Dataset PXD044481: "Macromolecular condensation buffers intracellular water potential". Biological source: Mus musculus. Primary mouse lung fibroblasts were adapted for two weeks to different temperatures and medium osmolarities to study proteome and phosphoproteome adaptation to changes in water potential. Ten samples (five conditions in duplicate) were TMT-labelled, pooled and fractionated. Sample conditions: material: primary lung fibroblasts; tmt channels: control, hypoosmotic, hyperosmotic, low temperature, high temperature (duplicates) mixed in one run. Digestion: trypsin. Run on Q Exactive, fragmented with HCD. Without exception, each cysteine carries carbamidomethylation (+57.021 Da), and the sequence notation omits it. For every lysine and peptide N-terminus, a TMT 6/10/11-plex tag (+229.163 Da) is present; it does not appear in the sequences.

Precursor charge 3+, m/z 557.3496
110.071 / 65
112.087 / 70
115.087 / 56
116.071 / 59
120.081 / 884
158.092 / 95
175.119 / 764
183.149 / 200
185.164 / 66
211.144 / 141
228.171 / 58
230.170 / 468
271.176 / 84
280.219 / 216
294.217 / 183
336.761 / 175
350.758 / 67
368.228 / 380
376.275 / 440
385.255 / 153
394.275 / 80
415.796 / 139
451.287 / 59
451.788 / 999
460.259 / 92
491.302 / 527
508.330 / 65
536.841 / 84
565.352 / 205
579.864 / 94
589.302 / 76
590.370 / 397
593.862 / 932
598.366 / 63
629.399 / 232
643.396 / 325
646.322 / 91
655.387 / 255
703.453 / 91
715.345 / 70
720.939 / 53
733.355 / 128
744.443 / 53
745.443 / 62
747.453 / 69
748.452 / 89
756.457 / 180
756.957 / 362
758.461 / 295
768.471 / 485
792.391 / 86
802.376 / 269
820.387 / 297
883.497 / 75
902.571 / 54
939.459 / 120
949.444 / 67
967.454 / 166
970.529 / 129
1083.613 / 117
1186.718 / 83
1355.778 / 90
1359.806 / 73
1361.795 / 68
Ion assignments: 451.788: b4^2+, 593.862: b8^2+, 175.119: y1, 768.471: y8, 230.170: cleaved tag, 368.228: y3-NH3, 643.396: b9^2+, 655.387: y7, 565.352: b7^2+, 183.149: internal PL-CO, 294.217: b1^2+, 385.255: y3, 211.144: internal PL, 970.529: y10, 1083.613: y11, 158.092: y1-NH3, 271.176: y5^2+, 536.841: b6^2+, 1186.718: b8, 394.275: b3^2+, 883.497: y9, 112.087: imm. R-NH3, 350.758: b2^2+, 508.330: b5^2+, 598.366: y6, 902.571: b4
Top candidate: KISDLGGGVPLR, probability 99%
PTMs: only the fixed ones | Error: -1.4 ppm | Explained intensity: 51% | From protein: [Pyruvate dehydrogenase (acetyl-transferring)] kinase isozyme 3, mitochondrial (Pdk3, Q922H2) | Position in protein: 284-295 | Measured neutral mass: 1669.027 Da | Peptide ends: one end was not made by the enzyme